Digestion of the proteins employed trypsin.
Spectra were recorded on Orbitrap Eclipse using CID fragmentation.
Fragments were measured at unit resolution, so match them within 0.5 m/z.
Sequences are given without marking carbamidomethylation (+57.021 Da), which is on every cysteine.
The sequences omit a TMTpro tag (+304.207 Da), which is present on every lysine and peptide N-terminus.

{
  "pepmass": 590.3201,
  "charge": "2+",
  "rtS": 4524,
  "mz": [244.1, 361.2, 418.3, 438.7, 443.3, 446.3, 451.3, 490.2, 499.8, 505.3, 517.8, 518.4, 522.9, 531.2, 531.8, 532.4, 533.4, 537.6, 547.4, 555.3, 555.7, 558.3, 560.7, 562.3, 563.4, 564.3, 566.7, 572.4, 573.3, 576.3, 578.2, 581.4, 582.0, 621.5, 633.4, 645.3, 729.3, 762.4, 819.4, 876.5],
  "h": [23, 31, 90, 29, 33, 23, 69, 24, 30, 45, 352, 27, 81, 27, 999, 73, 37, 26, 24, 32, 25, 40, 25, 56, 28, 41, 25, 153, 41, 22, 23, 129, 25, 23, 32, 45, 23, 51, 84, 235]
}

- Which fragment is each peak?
  361.2 y3; 490.2 y4; 547.4 y5; 762.4 y7; 418.3 b1; 505.3 b2; 633.4 b3; 819.4 b5; 876.5 b6; 581.4 prec-H2O(2+)

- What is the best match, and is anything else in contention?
  ISQGEGWV [99%]

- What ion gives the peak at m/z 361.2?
  m/z 361.2 = y3; the last 3 residues (GWV), charge 1+.

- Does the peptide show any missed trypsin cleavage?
  None.

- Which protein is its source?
  Putative two-component system response regulator (KY5_2385, A0A291Q7D1), residues 195 to 202.